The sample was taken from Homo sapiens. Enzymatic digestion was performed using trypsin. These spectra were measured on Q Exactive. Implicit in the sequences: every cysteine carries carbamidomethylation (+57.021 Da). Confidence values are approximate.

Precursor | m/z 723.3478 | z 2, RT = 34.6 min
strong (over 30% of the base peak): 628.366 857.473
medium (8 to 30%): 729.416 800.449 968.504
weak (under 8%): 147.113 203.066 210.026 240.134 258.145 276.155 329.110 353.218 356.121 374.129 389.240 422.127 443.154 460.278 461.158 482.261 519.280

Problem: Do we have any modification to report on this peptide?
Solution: No, nothing to report.

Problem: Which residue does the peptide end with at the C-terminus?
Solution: That is lysine (K).

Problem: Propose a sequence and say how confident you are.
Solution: {"SDGNSQGATPAAIEK": "firm"}

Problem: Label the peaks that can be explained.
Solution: 147.113 y(1) +K | 276.155 y(2) +E | 389.240 y(3) +I | 460.278 y(4) +A | 628.366 y(6) +PA | 729.416 y(7) +T | 800.449 y(8) +A | 857.473 y(9) +G | 203.066 b(2) +SD | 374.129 b(4) +GN | 461.158 b(5) +S | 258.145 y(2)-H2O | 968.504 y(10)-NH3 | 356.121 b(4)-H2O | 443.154 b(5)-H2O | 240.134 internal PAA | 353.218 internal PAAI | 482.261 internal PAAIE

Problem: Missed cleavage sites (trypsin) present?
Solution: Zero.

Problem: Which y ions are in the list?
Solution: y1, y2, y3, y4, y6, y7, y8 and y9.

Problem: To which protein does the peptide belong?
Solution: Collagen alpha-1(VI) chain (COL6A1, P12109), residues 943 to 957.